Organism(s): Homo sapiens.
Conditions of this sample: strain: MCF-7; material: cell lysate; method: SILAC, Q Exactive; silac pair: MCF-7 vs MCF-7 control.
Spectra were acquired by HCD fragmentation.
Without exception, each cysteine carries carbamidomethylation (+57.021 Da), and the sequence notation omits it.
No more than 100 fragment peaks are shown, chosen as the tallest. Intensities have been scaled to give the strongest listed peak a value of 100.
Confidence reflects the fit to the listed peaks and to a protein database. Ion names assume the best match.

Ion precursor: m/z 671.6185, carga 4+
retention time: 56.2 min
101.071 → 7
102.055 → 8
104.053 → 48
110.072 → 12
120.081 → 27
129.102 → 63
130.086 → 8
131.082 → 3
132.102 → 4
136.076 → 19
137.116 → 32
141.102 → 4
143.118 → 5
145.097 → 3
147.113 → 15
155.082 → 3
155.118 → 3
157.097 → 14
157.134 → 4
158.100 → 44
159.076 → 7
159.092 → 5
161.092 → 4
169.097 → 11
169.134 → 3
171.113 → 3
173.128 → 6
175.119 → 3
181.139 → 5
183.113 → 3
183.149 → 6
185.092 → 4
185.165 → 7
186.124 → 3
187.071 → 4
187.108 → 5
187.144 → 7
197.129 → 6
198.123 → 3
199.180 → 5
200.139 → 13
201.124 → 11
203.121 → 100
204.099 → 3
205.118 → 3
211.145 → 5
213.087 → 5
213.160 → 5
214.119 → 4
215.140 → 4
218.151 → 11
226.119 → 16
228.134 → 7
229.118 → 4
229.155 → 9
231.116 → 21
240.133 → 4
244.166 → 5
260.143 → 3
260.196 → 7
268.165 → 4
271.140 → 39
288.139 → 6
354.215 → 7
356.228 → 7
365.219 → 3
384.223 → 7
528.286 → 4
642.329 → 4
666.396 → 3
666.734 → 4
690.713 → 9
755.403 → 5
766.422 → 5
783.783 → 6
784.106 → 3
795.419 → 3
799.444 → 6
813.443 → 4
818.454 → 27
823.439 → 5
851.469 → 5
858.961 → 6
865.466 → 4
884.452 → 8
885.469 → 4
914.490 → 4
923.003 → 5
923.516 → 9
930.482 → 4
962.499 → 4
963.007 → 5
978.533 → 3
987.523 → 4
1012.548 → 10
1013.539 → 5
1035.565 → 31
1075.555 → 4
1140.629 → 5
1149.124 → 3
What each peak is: 147.113 = y1, 218.151 = y2, 365.219 = y3, 183.113 = y3^2, 528.286 = y4, 642.329 = y5, 755.403 = y6, 884.452 = y7, 1012.548 = y8, 1140.629 = y9, 766.422 = y12^2, 823.439 = y14^2, 858.961 = y15^2, 923.003 = y16^2, 1035.565 = y18^2, 690.713 = y18^3, 1149.124 = y20^2, 799.444 = y21^3, 818.454 = y22^3, 851.469 = y23^3, 231.116 = b2, 288.139 = b3, 129.102 = y1-H2O, 130.086 = y1-NH3, 200.139 = y2-H2O, 201.124 = y2-NH3, 914.490 = y16-NH3^2, 978.533 = y17-NH3^2, 203.121 = a2, 260.143 = a3, 157.097 = VG internal, 183.149 = LP-CO internal, 186.124 = VN-CO internal, 198.123 = PQ-CO internal, 211.145 = LP internal, 214.119 = VN internal, 226.119 = PQ internal, 228.134 = NL internal, 271.140 = GVN internal, 354.215 = PQK internal, 384.223 = GVNL internal, 101.071 = Q immonium, 102.055 = E immonium, 104.053 = M immonium, 120.081 = F immonium, 136.076 = Y immonium
Best candidate: MVGVNLPQKAGGFLMKKELNYFAK (prob. 99%)
Molecular formula: C124H199N31O31S2 | Error: +2.2 ppm | Intensity explained: 66% | Species: Homo sapiens | Order not shown by the fragments: N5-L6, P7-Q8, F13-M15